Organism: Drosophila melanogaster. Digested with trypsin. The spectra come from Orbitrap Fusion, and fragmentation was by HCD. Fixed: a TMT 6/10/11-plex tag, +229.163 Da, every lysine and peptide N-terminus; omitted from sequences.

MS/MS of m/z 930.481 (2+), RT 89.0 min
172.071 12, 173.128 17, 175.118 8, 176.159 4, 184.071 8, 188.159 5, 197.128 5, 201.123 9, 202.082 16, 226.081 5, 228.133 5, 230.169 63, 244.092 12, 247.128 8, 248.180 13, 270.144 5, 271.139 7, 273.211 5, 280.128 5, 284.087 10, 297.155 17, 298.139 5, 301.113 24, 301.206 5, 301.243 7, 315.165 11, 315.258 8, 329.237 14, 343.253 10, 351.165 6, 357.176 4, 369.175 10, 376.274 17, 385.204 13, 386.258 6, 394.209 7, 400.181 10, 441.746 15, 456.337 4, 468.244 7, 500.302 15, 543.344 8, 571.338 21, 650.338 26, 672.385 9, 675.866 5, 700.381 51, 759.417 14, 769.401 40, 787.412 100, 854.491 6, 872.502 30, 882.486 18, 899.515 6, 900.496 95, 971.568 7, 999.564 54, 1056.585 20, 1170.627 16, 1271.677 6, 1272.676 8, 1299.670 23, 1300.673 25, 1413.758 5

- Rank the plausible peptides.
  VGNAESIVGNEINSID [99%]

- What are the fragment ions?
  787.41: b6
900.50: b7
230.17: whole tag
999.56: b8
700.38: b5
769.40: b6-H2O
872.50: a7
1300.67: b11 M+1
301.11: int. GNE
1299.67: b11
571.34: b4
1056.59: b9
882.49: b7-H2O
297.16: int. INS-H2O
173.13: int. SI-CO
1170.63: b10
202.08: int. NS
500.30: b3
759.42: a6
329.24: b1
244.09: int. NE
172.07: int. GN
315.17: int. INS
400.18: int. VGNE
201.12: int. SI
672.39: a5
543.34: a4
1272.68: a11 M+1
184.07: int. NS-H2O
247.13: y2
301.24: a1
971.57: a8
271.14: int. VGN
386.26: b2
1271.68: a11
228.13: int. IN
226.08: int. NE-H2O
357.18: int. NEI